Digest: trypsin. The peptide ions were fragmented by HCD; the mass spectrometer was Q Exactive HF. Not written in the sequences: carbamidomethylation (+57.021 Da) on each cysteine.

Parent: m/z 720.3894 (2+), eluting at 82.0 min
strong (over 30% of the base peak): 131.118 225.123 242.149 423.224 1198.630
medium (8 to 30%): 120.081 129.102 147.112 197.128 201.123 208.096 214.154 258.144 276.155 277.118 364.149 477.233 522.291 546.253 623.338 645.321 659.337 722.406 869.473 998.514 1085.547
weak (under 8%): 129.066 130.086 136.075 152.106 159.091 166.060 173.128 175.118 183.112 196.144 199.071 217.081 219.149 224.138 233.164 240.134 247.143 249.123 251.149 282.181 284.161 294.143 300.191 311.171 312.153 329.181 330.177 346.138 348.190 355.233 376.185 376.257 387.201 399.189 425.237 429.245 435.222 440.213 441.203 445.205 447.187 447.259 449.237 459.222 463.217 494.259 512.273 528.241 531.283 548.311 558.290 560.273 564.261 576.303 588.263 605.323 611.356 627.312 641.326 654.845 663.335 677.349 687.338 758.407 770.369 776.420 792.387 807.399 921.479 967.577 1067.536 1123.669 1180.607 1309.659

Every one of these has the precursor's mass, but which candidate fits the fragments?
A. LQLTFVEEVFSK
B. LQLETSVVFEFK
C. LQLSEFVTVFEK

Pick C, LQLSEFVTVFEK. Matched b and y ions stand at 5 for A, 6 for B and 12 for C.

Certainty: 99%
Labelled peaks:
| m/z | ion |
|---|---|
| 120.081 | immonium F |
| 129.102 | y1-H2O |
| 130.086 | y1-NH3 |
| 147.112 | y1 |
| 173.128 | int(LS-CO) |
| 183.112 | int(LS-H2O) |
| 199.071 | int(SE-H2O) |
| 201.123 | int(LS) |
| 214.154 | a2 |
| 217.081 | int(SE) |
| 219.149 | int(FV-CO) |
| 224.138 | b2-H2O |
| 225.123 | b2-NH3 |
| 242.149 | b2 |
| 247.143 | int(FV) |
| 249.123 | int(EF-CO) |
| 258.144 | y2-H2O |
| 276.155 | y2 |
| 277.118 | int(EF) |
| 282.181 | int(VTV-H2O) |
| 300.191 | int(VTV) |
| 311.171 | int(QLS-H2O) |
| 329.181 | int(QLS) |
| 346.138 | int(SEF-H2O) |
| 348.190 | int(FVT) |
| 355.233 | b3 |
| 364.149 | int(SEF) |
| 376.185 | int(EFV) |
| 423.224 | y3 |
| 425.237 | b4-NH3 |
| 447.259 | int(FVTV) |
| 463.217 | int(SEFV) |
| 477.233 | int(LSEF) |
| 522.291 | y4 |
| 605.323 | y5-H2O |
| 623.338 | y5 |
| 654.845 | y11-H2O^2 |
| 722.406 | y6 |
| 869.473 | y7 |
| 998.514 | y8 |
| 1067.536 | y9-H2O |
| 1085.547 | y9 |
| 1198.630 | y10 |
| 1309.659 | y11-NH3 |